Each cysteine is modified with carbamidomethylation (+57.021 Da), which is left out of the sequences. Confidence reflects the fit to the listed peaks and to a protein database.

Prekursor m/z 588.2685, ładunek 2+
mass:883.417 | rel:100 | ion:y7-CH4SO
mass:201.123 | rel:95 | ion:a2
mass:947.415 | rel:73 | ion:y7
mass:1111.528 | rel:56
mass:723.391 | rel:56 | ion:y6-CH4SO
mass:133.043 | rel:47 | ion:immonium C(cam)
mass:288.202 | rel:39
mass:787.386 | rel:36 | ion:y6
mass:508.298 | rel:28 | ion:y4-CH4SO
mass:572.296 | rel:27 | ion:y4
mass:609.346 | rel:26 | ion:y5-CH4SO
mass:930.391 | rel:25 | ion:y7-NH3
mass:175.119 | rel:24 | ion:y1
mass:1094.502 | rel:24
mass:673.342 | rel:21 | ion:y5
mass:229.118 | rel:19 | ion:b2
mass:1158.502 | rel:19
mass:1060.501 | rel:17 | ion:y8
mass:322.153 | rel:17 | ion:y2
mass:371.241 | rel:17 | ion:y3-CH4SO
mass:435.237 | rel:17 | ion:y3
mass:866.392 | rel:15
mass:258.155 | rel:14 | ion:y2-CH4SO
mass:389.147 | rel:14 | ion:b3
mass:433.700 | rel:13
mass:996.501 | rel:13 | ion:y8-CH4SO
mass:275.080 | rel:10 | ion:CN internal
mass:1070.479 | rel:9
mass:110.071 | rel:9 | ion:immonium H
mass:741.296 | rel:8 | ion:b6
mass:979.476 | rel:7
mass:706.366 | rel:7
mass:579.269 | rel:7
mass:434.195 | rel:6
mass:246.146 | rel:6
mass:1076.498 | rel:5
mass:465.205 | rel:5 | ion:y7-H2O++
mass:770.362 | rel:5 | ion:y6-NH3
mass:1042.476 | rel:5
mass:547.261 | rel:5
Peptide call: DLCNTHLM(+15.99)R
How sure: confident, 99%
Elemental formula: C46H78N16O16S2; Precursor mass error: +0.1 ppm; Matched intensity: 76%; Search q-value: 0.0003; Neutral mass: 1174.522 Da; Order not fixed by the main ion series: none

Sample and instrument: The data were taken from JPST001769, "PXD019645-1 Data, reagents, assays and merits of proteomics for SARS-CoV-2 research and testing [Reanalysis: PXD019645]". The protease here was trypsin. What were the spectra measured on? Orbitrap Fusion Lumos.